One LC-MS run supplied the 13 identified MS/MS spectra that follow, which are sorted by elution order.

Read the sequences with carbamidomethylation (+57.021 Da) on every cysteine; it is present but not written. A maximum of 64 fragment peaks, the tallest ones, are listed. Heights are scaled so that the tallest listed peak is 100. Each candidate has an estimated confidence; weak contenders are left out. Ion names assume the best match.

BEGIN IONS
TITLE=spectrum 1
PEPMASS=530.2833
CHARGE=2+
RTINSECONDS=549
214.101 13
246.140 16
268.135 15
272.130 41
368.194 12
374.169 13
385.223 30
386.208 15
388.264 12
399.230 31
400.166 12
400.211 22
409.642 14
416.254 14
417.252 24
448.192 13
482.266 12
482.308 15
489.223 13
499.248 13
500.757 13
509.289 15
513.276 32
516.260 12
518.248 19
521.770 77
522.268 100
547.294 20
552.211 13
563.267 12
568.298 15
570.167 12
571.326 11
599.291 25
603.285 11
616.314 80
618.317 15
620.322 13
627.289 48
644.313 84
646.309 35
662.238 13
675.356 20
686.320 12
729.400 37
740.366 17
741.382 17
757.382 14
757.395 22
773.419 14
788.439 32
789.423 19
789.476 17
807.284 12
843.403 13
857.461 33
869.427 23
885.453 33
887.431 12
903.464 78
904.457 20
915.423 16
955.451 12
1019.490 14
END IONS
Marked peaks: y3 +LQR at 416.254, y4 +M at 547.294, y5 +Q at 675.356, y6 +L at 788.439, y7 +D at 903.464, b2 +RD at 272.130, b4 +LQ at 513.276, b5 +M at 644.313, b6 +L at 757.395, b7 +Q at 885.453, y3-NH3 at 399.230, y6-NH3(2+) at 386.208, b3-NH3 at 368.194, b5-NH3 at 627.289, b6-NH3 at 740.366, a6 at 729.400, a7 at 857.461, precursor-NH3(2+) at 521.770, precursor-NH3(2+) iso1 at 522.268
Candidate: RDLQMLQR
Certainty: high
Monoisotopic mass: 1058.5655 Da | Bonds covered: 7 of 7

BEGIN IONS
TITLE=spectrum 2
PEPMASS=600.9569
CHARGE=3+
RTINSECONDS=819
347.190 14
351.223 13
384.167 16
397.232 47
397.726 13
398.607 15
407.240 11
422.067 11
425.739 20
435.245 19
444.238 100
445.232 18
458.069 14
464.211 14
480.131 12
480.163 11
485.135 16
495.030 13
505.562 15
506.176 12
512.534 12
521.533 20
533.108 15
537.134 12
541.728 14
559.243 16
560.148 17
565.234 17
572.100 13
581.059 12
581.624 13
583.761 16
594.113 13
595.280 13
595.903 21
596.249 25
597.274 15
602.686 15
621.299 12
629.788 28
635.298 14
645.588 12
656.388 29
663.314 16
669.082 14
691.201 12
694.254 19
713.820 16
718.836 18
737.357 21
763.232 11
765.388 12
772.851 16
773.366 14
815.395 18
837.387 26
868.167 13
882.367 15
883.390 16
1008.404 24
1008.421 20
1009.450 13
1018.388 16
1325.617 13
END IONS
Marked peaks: y3 +AEK at 347.190, y4 +P at 444.238, y6 +LV at 656.388, y7(2+) +H at 397.232, y8(2+) +G at 425.739, y13 at 1325.617, y13(2+) at 663.314, b10 at 1008.421, b12(2+) +HL at 629.788, b14-H2O(2+) at 718.836, precursor-NH3(3+) at 595.280, internal-GHLV at 407.240
Candidate: KEAFGSTDDGHLVPAEK
Certainty: fairly high
Monoisotopic mass: 1799.8690 Da | Bonds covered: 7 of 16

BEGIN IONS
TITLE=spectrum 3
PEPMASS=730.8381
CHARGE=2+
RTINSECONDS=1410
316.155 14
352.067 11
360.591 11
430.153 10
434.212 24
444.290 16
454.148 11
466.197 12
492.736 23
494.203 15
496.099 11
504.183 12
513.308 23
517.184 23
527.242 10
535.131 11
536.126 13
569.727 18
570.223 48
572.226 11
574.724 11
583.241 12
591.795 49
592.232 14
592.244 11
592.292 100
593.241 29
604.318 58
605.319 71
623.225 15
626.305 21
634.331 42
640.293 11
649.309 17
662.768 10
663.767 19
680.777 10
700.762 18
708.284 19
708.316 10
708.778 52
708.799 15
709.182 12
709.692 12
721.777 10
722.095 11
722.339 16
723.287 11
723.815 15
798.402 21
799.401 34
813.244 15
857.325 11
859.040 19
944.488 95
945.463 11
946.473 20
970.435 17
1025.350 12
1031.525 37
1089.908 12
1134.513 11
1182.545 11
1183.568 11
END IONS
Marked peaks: y3 +MQR at 434.212, y5 +SL at 634.331, y8 +PNV at 944.488, y9 +S at 1031.525, b4 at 430.153, b5 +S at 517.184, precursor-NH3(2+) at 722.339
Candidate: DGEQSPNVSLMQR
Certainty: fairly high
Monoisotopic mass: 1459.6725 Da | Bonds covered: 4 of 12

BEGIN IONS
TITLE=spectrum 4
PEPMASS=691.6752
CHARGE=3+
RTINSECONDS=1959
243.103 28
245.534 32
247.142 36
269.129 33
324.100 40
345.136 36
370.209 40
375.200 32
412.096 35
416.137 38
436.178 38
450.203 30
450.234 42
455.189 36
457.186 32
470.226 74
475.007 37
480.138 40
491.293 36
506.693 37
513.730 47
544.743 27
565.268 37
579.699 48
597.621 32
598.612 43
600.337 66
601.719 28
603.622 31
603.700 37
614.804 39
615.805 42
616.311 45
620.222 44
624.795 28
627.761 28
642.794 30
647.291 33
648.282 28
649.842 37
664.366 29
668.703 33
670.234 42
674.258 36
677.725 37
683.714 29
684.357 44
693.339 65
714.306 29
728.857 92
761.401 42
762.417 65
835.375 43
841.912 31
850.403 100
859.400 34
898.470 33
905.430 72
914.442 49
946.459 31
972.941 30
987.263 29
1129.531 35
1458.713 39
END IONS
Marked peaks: y6 at 664.366, y7 +P at 761.401, y8 +H at 898.470, y10 +AC at 1129.531, y10(2+) at 565.268, y11(2+) +V at 614.804, y13(2+) +VE at 728.857, b2 +FV at 247.142, b3 +Q at 375.200, y17-NH3(2+) at 905.430, b12-NH3(2+) at 648.282
Candidate: FVQGNAVEVACHPGYSLPK
Certainty: fairly high
Monoisotopic mass: 2072.0149 Da | Bonds covered: 8 of 18

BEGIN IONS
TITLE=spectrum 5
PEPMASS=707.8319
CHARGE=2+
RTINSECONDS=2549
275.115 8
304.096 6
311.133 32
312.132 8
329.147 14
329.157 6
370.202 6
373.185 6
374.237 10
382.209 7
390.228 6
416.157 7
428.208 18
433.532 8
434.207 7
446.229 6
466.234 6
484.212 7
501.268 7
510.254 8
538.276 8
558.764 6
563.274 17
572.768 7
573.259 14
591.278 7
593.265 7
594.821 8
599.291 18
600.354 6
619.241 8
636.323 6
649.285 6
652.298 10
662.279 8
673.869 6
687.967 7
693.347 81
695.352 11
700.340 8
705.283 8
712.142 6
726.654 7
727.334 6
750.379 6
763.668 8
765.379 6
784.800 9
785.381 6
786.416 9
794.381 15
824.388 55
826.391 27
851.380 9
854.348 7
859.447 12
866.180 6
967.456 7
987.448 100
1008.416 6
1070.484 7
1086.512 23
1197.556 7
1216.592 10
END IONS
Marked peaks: y3 +NLK at 374.237, y5 +DF at 636.323, y6 +G at 693.347, y7 +M at 824.388, y8 +Y at 987.448, y9 +V at 1086.512, b3 +EAQ at 329.147, b4 +V at 428.208, b5 +Y at 591.278, y10-NH3 at 1197.556, b3-H2O at 311.133, b5-H2O at 573.259, b6-NH3 at 705.283, a5 at 563.274
Candidate: EAQVYMGDFNLK
Certainty: high
Monoisotopic mass: 1413.6599 Da | Bonds covered: 6 of 11

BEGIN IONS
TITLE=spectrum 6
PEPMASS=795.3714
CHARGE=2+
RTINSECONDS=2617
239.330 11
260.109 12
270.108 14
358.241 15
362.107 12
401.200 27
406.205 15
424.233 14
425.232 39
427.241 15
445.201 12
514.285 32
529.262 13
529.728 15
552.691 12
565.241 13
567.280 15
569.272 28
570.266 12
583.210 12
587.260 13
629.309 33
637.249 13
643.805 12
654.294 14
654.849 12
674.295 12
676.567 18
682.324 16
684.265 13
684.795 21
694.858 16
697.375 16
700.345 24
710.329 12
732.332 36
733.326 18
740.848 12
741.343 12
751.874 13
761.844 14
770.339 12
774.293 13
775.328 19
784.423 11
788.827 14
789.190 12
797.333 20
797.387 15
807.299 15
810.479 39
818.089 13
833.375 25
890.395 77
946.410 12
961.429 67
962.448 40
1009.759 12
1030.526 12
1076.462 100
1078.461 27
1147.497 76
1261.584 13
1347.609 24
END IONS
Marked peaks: y3 +CVK at 406.205, y4 +Y at 569.272, y5 +Y at 732.332, y6 +T at 833.375, y7 +G at 890.395, y8 +A at 961.429, y9 +D at 1076.462, y10 +A at 1147.497, y12 +SL at 1347.609, b5 at 514.285, b6 +D at 629.309, b7 +A at 700.345, y9-H2O(2+) at 529.728, y10-H2O(2+) at 565.241, b4-H2O at 425.232, b7-H2O at 682.324
Candidate: EISLADAGTYYCVK
Certainty: high
Monoisotopic mass: 1588.7443 Da | Bonds covered: 9 of 13

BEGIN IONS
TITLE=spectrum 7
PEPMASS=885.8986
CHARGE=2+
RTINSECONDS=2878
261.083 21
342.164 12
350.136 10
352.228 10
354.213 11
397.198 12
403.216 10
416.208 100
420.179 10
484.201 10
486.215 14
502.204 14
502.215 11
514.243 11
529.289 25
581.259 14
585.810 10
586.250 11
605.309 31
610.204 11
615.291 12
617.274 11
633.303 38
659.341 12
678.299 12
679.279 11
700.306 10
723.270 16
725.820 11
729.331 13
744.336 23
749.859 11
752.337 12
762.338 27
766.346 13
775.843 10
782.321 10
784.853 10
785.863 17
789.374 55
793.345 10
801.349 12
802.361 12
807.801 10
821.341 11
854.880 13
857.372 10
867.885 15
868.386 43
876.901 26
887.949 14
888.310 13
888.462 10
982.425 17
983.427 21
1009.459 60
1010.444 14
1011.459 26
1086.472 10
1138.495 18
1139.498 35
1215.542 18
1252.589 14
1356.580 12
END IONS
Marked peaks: y4 at 416.208, y5 +L at 529.289, y7 +ME at 789.374, y9 +GY at 1009.459, y10 +E at 1138.495, y14(2+) at 784.853, b6 at 633.303, b7 +E at 762.338, b9 +GY at 982.425, y13-NH3(2+) at 725.820, y14-H2O(2+) at 775.843, b5-H2O at 502.215, b6-H2O at 615.291, b7-H2O at 744.336, b8-H2O at 801.349, a6 at 605.309, precursor-H2O(2+) at 876.901, b9 iso1 at 983.427
Candidate: TTTTDIEGYMELPDGK
Certainty: fairly high
Monoisotopic mass: 1769.8029 Da | Bonds covered: 6 of 15

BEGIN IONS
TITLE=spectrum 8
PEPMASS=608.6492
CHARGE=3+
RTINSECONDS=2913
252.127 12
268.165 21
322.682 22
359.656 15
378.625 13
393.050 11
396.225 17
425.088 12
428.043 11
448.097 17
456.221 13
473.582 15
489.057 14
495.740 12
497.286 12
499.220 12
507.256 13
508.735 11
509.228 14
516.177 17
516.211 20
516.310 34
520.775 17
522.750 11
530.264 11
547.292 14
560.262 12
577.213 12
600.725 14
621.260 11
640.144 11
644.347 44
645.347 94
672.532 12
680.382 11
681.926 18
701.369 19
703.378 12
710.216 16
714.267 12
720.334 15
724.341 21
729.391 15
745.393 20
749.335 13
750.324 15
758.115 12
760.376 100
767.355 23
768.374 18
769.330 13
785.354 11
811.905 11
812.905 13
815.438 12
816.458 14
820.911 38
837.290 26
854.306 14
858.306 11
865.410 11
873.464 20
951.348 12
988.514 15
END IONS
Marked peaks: y4 at 516.310, y5 +E at 645.347, y6 +D at 760.376, y7 +L at 873.464, y14-NH3(2+) at 811.905, internal-PAV at 268.165, internal-PAVQ at 396.225
Candidate: ALPAVQQENLDEDLIR
Certainty: fairly high
Monoisotopic mass: 1822.9425 Da | Bonds covered: 4 of 15

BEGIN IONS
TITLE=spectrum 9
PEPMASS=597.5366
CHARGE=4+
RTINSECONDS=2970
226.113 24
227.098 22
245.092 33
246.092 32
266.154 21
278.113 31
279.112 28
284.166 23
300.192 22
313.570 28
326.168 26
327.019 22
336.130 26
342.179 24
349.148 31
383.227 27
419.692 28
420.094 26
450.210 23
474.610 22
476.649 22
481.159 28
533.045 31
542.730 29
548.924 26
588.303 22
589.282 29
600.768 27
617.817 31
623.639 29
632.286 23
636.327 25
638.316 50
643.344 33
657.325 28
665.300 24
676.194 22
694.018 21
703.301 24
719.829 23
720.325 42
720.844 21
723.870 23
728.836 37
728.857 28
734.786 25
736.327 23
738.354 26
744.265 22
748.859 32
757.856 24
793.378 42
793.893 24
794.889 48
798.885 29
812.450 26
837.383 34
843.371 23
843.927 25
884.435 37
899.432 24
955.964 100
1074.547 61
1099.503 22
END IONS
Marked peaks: y2 +HK at 284.166, y7 at 812.450, y9 +FD at 1074.547, y10(2+) +T at 588.303, y13(2+) +LCH at 793.378, y16(2+) +PEV at 955.964, b2 +NY at 278.113, b3 +A at 349.148, b6 +QPE at 703.301
Candidate: NYAQPEVLCHTFDTLSNLHK
Certainty: fairly high
Monoisotopic mass: 2386.1376 Da | Bonds covered: 9 of 19

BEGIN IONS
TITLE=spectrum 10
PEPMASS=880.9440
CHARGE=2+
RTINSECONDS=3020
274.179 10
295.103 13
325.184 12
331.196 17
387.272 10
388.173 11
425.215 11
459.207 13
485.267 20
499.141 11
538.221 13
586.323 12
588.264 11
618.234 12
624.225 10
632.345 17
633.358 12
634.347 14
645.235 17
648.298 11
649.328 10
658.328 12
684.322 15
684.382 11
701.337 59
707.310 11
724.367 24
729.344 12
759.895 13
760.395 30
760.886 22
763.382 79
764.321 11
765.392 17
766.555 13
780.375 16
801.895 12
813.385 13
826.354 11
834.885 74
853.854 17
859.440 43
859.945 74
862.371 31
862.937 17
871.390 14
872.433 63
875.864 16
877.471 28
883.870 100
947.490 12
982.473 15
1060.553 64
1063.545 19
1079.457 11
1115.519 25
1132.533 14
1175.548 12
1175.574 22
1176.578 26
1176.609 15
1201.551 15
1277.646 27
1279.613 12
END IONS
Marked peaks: y3 +IVR at 387.272, y6 +GGM at 632.345, y7 +M at 763.382, y10 +PSI at 1060.553, y11 +D at 1175.574, y14(2+) +IET at 759.895, b4 at 485.267, b6 +TD at 701.337, y8-NH3 at 859.440, b7-H2O at 780.375, precursor-NH3(2+) at 872.433, internal-IETD at 459.207, y11 iso1 at 1176.578
Candidate: LEIETDPSIMGGMIVR
Certainty: fairly high
Monoisotopic mass: 1759.8848 Da | Bonds covered: 7 of 15

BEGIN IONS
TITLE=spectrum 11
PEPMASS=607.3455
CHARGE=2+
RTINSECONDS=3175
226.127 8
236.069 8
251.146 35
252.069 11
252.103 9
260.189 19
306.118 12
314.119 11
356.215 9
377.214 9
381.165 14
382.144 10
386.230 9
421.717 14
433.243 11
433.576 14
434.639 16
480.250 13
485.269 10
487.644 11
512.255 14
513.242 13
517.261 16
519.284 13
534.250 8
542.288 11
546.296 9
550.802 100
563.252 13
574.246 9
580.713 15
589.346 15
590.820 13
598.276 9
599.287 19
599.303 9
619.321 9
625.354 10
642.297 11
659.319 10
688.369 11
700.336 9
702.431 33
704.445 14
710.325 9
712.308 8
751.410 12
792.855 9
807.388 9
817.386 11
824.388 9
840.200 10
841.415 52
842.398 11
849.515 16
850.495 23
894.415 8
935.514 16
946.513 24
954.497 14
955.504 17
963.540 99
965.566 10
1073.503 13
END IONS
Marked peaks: y2 +LK at 260.189, y5 +SEL at 589.346, y6 +L at 702.431, y7 +F at 849.515, y8 +N at 963.540, y9(2+) +H at 550.802, b2 +IH at 251.146, b4 +NF at 512.255, b5 +L at 625.354, b7 +SE at 841.415, b8 +L at 954.497, y8-NH3 at 946.513, y9-NH3(2+) at 542.288, b7-NH3 at 824.388, internal-ELL at 356.215, b8 iso1 at 955.504
Candidate: IHNFLSELLK
Certainty: high
Monoisotopic mass: 1212.6867 Da | Bonds covered: 7 of 9

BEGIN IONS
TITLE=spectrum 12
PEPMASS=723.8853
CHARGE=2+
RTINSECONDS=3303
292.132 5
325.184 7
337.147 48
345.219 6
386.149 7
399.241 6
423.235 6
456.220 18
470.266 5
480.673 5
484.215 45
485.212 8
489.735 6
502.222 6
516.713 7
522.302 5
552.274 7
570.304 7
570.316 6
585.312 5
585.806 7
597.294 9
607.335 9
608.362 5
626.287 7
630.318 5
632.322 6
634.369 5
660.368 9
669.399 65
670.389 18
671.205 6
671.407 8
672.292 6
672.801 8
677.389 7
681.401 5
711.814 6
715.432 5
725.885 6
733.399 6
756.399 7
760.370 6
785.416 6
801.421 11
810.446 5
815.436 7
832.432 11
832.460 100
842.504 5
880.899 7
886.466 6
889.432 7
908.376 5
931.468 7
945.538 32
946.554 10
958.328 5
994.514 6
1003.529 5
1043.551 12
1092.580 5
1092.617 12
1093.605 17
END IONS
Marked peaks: y3 +IGR at 345.219, y6 +PNI at 669.399, y7 +Y at 832.460, y8 +I at 945.538, y9 +F at 1092.617, b4 at 502.222, y7-NH3 at 815.436, b3-H2O at 337.147, b4-H2O at 484.215, b5-H2O at 597.294, b6-H2O at 760.370, internal-PNI at 325.184, internal-QFIY at 552.274
Candidate: EPQFIYPNIIGR
Certainty: fairly high
Monoisotopic mass: 1445.7667 Da | Bonds covered: 5 of 11

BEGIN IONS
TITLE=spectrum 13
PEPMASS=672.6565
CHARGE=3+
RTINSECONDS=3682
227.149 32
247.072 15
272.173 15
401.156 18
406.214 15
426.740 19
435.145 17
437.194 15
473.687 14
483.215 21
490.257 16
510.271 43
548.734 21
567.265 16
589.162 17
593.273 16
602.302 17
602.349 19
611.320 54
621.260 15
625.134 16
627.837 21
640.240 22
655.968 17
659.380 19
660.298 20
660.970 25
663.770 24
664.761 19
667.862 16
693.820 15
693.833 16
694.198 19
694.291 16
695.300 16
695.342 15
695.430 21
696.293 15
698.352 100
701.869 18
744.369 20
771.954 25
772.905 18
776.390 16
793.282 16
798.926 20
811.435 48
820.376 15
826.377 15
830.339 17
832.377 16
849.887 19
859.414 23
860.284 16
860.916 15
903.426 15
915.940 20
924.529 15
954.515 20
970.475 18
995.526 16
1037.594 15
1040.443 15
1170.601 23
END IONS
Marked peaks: y2 +PR at 272.173, y4 +TH at 510.271, y5 +T at 611.320, y6 +S at 698.352, y7 +L at 811.435, y8 +L at 924.529, y12(2+) at 693.833, y15-H2O(2+) at 849.887
Candidate: WLCAVSMDELLSTTHPR
Certainty: fairly high
Monoisotopic mass: 2014.9605 Da | Bonds covered: 7 of 16

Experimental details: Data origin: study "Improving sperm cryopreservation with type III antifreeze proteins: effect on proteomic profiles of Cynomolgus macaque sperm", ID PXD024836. The sample: organism: Macaca fascicularis; material: sperm. Proteins were subjected to digestion with trypsin. The data come from timsTOF Pro.